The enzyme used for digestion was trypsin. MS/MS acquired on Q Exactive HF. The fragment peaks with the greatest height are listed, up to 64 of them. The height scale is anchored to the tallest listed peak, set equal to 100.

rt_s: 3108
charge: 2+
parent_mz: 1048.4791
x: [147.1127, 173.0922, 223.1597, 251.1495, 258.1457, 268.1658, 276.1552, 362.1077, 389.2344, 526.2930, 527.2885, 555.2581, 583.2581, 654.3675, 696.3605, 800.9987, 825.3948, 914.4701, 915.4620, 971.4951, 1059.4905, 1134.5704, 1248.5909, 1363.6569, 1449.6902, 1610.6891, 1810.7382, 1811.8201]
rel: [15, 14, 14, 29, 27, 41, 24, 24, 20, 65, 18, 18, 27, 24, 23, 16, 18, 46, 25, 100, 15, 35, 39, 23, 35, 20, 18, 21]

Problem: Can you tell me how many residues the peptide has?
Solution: Number of residues: 18.

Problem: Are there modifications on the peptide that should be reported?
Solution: Yes, it carries carbamidomethylation on C6.

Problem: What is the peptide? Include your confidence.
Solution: ATISNC(cam)SNNYGPYQHIEK
Posterior probability: 0.99

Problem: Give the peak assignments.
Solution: 147.1127 y1 | 173.0922 b2 | 251.1495 int HI | 258.1457 y2-H2O | 268.1658 b3-H2O | 276.1552 y2 | 389.2344 y3 | 526.2930 y4 | 654.3675 y5 | 914.4701 y7 | 971.4951 y8 | 1134.5704 y9 | 1248.5909 y10 | 1449.6902 y12

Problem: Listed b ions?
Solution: b2.

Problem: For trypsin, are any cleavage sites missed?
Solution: No, none.